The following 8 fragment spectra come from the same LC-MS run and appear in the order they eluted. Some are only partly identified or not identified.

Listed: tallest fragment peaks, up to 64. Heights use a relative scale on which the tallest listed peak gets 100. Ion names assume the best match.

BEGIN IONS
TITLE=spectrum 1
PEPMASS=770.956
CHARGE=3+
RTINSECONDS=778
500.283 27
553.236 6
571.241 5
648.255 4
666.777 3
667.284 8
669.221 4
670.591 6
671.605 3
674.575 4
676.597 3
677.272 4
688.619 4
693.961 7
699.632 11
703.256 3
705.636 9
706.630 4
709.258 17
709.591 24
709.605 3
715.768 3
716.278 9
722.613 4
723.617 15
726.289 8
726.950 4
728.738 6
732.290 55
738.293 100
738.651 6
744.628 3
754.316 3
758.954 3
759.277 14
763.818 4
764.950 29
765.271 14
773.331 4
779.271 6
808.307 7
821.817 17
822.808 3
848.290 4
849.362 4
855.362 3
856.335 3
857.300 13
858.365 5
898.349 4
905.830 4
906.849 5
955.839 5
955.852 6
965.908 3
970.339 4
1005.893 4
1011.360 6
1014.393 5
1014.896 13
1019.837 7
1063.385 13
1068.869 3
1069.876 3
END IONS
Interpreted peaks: {"y4": 500.283, "y5": 667.284, "y6": 754.316, "y7": 855.362, "y11++": 715.768, "y13++": 821.817, "y15++": 955.839, "y17++": 1063.385, "y17+++": 709.258, "b6": 669.221, "b13++": 779.271, "b18++": 1068.869, "y14-H3PO4++": 856.335, "y15-H3PO4++": 906.849, "y16-NH3++": 1011.360, "y17-H3PO4++": 1014.393, "b6-H3PO4": 571.241, "b15-H3PO4++": 857.300, "b16-H3PO4++": 905.830, "b17-H3PO4++": 970.339, "prec-H3PO4+++": 738.293, "prec-H2O+++": 764.950, "prec-NH3+++": 765.271, "y17+++ 13C": 709.591}
Candidate: GQSQTS(+79.97)PDHRS(+79.97)DTSS(+79.97)PEVR [90%]
Formula: C81H134N29O44P3
Matched intensity: 54%
Order not fixed by the main ion series: G1-Q2, S3-Q4, T5-S6, P7-D8, H9-D12, P16-V18

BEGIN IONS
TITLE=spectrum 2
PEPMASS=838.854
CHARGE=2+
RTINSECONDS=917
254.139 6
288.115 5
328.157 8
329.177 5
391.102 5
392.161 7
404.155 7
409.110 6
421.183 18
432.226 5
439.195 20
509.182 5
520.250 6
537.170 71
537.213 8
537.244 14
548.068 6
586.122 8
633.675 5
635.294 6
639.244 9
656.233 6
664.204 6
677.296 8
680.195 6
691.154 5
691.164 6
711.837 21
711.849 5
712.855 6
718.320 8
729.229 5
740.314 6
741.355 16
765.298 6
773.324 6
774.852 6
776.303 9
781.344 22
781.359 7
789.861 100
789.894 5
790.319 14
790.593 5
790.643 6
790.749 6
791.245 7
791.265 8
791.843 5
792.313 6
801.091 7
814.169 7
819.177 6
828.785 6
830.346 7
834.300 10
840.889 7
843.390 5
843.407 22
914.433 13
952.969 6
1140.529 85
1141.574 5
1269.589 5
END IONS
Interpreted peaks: {"y3": 432.226, "y8": 843.390, "y9": 914.433, "y11": 1140.529, "y14++": 711.837, "b4": 409.110, "b5": 537.170, "b8": 834.300, "b4-H2O": 391.102, "b5-H3PO4": 439.195, "prec-H3PO4++": 789.861, "prec-NH3++": 830.346}
Candidate: SS(+79.97)PGQPEAGPEGAQER [60%]; alternatively S(+79.97)SPGQPEAGPEGAQER [10%]; alternatively none of these [30%]
The doubt is over which residue is modified.

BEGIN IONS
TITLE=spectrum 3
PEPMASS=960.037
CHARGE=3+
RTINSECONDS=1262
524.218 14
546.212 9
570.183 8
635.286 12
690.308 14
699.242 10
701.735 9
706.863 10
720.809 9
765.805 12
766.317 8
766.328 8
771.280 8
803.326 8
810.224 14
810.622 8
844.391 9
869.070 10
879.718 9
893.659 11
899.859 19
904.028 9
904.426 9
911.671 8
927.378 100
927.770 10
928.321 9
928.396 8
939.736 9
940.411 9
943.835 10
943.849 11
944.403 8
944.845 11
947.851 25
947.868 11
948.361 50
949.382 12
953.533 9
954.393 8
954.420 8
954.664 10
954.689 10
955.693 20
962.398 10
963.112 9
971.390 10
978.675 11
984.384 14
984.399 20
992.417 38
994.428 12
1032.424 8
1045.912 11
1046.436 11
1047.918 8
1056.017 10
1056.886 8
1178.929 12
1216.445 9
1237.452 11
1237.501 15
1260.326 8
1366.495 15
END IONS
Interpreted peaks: {"y5": 635.286, "y6": 766.328, "y8": 992.417, "y15++": 947.851, "y17++": 1045.912, "b4": 524.218, "b8": 984.399, "b15++": 943.835, "b17++": 1056.886, "b20++": 1237.452, "b22++": 1366.495, "prec-H3PO4+++": 927.378, "y15++ 13C": 948.361}
Candidate: VTRS(+79.97)PS(+79.97)PVPQEEHS(+79.97)DPEMTEEEK [80%]; alternatively VT(+79.97)RSPS(+79.97)PVPQEEHS(+79.97)DPEMTEEEK [10%]; alternatively none of these [10%]
The doubt is over which residue is modified.

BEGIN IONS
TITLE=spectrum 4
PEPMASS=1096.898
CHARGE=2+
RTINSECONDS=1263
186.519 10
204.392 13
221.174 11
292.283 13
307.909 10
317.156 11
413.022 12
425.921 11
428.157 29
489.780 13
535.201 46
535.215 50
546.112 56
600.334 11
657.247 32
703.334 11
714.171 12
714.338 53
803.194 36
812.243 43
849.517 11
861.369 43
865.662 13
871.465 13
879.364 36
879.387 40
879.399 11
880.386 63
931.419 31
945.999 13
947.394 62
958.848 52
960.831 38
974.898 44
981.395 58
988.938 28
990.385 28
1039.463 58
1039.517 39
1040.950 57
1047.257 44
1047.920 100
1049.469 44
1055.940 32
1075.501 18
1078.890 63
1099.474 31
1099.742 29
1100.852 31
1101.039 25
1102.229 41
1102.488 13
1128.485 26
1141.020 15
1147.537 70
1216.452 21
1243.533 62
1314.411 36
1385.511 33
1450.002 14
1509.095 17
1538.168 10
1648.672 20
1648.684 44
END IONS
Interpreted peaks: {"y6": 803.194, "y8": 1047.257, "y11": 1314.411, "y16++": 958.848, "b4": 535.201, "b7": 879.364, "b9": 1075.501, "b14": 1648.684, "y11-H3PO4": 1216.452, "b7-H2O": 861.369, "b11-H2O": 1243.533, "b17-H3PO4++": 981.395, "prec-H3PO4++": 1047.920}
Candidate: FEEESKEPVADEEEEDS(+79.97)D [65%]; alternatively none of these [35%]

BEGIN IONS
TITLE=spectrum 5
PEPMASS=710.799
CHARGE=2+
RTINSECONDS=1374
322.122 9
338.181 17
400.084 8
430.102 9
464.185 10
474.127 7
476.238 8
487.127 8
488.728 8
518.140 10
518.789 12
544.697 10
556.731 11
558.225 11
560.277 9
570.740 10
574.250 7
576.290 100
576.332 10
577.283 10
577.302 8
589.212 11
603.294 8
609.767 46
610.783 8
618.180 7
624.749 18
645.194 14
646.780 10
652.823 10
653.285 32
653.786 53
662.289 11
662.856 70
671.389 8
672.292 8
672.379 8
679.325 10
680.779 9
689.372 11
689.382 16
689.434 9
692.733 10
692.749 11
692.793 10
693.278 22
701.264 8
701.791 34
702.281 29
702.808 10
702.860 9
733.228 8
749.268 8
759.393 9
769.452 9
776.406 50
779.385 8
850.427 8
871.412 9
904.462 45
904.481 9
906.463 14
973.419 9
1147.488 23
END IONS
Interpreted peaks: {"y2": 338.181, "y4": 576.290, "y5": 689.372, "y6": 776.406, "y7": 904.462, "y8": 1147.488, "y8++": 574.250, "y9++": 609.767, "y10++": 653.285, "b5": 645.194, "prec-H2O++": 701.791, "prec-NH3++": 702.281}
Candidate: DSAY(+79.97)QSITHYR [99%]
Formula: C58H86N17O23P
Matched intensity: 40%
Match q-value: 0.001
Order not fixed by the main ion series: T8-H9, Y10-R11

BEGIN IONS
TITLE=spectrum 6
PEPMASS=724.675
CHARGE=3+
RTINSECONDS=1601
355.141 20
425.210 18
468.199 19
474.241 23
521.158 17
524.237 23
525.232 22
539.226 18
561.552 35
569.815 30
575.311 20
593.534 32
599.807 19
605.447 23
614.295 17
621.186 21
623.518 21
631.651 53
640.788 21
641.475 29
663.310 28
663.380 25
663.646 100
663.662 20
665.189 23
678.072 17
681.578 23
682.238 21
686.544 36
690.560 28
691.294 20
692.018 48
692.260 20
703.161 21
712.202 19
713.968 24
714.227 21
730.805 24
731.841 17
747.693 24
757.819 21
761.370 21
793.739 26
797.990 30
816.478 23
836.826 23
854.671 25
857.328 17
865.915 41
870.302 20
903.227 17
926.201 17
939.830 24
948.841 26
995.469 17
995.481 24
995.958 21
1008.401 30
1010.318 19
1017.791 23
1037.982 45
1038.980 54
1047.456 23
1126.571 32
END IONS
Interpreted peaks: no assignments
Candidate: none found

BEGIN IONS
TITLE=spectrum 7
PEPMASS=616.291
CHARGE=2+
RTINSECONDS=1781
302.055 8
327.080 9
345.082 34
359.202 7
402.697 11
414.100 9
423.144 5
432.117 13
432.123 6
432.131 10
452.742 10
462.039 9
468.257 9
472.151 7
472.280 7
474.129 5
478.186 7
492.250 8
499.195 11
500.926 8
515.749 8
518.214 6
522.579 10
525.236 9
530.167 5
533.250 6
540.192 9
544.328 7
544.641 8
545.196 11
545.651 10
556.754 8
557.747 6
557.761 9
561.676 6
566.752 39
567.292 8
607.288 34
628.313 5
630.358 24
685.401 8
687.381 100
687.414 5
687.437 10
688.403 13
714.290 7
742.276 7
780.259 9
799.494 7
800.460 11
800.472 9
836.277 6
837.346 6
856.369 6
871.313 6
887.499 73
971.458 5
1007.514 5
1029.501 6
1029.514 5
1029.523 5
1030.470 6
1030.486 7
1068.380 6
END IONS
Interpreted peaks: {"y3": 359.202, "y4": 472.280, "y6": 630.358, "y7": 687.381, "y8": 800.460, "y9": 887.499, "b2": 345.082, "b3": 432.117, "b4": 545.196, "y10-H2O++": 556.754, "b2-H2O": 327.080, "b3-H2O": 414.100, "b7-H2O": 742.276, "prec-H3PO4++": 567.292, "prec-H2O++": 607.288}
Candidate: TY(+79.97)SLGSALRPS [99%]
Formula: C50H83N14O20P
Matched intensity: 47%
Order not fixed by the main ion series: T1-Y2, S6-A7, R9-S11

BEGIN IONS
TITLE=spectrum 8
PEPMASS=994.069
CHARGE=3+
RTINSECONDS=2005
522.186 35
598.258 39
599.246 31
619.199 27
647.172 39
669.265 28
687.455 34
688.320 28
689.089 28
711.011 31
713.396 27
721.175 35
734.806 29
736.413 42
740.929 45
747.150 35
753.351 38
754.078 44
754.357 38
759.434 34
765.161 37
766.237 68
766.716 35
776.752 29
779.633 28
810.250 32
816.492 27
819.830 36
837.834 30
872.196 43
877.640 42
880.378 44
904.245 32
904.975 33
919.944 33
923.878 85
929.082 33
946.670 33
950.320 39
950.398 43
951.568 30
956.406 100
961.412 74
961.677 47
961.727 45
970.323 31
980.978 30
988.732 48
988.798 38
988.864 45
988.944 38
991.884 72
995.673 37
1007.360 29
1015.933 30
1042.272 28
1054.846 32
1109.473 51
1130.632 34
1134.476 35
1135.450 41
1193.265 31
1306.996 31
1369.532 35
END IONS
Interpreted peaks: no assignments
Candidate: unknown

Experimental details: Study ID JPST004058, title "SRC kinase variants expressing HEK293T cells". The sample originates from Homo sapiens. The proteins were cleaved with trypsin.